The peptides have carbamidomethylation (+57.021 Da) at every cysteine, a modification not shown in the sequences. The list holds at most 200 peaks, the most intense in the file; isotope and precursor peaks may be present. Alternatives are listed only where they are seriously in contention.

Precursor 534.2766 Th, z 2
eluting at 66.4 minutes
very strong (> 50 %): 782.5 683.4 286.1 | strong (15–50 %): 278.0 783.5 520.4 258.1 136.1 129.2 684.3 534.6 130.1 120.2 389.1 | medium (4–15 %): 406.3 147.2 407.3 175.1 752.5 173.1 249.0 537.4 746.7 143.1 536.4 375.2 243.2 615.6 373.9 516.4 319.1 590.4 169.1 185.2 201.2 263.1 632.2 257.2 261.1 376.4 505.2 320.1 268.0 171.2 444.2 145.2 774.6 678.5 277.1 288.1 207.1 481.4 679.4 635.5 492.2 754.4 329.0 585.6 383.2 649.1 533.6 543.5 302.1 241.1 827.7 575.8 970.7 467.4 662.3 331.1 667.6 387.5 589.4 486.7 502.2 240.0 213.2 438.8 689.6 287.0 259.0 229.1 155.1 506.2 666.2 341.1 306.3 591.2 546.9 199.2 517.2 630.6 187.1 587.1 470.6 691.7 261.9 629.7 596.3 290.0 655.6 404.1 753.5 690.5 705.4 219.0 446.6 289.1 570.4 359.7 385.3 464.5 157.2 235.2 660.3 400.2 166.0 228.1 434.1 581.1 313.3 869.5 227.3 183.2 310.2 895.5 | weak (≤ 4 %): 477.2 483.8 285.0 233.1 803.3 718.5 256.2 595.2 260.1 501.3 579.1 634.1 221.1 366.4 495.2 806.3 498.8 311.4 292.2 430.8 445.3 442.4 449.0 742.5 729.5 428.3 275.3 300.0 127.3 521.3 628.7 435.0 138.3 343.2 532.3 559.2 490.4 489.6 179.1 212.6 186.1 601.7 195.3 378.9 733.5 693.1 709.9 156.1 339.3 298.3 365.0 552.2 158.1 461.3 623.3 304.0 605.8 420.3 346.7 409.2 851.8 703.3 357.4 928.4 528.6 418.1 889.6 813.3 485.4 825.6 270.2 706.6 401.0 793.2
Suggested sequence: DGIVYLEMK
Est. probability: 99%
Alternatives: -
Matched intensity: 31%
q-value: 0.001
Neutral mass: 1066.539 Da
Marked peaks: y1-H2O (129.2), immonium Y (136.1), a2 (145.2), y1 (147.2), b2-H2O (155.1), b2 (173.1), a3 (258.1), y2 (278.0), b3 (286.1), b4 (385.3), y3 (407.3), y4 (520.4), y4 13C (521.3), y5 (683.4), y5 13C (684.3), y6 (782.5), y6 13C (783.5), y7 (895.5)

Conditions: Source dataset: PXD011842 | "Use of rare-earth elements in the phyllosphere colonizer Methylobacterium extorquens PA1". This sample is of Methylorubrum extorquens PA1 origin. Sample details: strain: PA1; material: bacterial cells. The digesting enzyme was trypsin. Instrument: Orbitrap Fusion; fragmentation: HCD. Fragment m/z values are accurate only to about 0.5.